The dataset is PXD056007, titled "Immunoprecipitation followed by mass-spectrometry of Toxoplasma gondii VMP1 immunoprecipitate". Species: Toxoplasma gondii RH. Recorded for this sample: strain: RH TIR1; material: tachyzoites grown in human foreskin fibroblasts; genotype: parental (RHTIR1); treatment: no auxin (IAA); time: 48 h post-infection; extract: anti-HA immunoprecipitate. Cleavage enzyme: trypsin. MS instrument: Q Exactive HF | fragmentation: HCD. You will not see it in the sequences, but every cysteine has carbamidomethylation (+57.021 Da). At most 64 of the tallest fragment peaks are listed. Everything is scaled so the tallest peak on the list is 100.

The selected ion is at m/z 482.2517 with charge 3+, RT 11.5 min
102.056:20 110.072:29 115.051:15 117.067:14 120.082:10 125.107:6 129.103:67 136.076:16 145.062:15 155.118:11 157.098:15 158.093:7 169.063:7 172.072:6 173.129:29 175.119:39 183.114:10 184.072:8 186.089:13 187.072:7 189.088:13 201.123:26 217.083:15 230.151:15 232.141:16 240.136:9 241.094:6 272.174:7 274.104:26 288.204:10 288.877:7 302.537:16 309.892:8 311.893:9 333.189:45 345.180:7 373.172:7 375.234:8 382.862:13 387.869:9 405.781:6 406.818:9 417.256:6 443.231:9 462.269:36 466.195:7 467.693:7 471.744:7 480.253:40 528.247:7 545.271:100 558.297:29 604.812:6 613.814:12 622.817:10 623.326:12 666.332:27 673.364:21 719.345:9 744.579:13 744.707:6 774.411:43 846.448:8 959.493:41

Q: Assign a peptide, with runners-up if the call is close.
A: LSEGVGQTKPDASR
Certainty: 99%

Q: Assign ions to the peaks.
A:
y(5) 545.271
GV-CO internal 129.103
y(3) 333.189
y(7) 774.411
y(9) 959.493
y(9)++ 480.253
y(1) 175.119
y(11)++ 558.297
a(2) 173.129
y(13)++ 666.332
SEG internal 274.104
b(2) 201.123
y(6) 673.364
imm E 102.056
TK internal 230.151
SE internal 217.083
GV internal 157.098
GQ internal 186.089
SE-CO internal 189.088
y(12)-H2O++ 613.814
y(12)++ 622.817
b(2)-H2O 183.114
y(8)-NH3++ 443.231
EG internal 187.072
SEGV internal 373.172
EG-H2O internal 169.063
y(5)-NH3 528.247
y(1)-NH3 158.093

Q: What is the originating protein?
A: Transmembrane protein (TGRH88_051400, A0A7J6JWW2), residues 252 to 265.

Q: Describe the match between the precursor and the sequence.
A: The computed m/z is 482.2512; the error is therefore +1.0 ppm.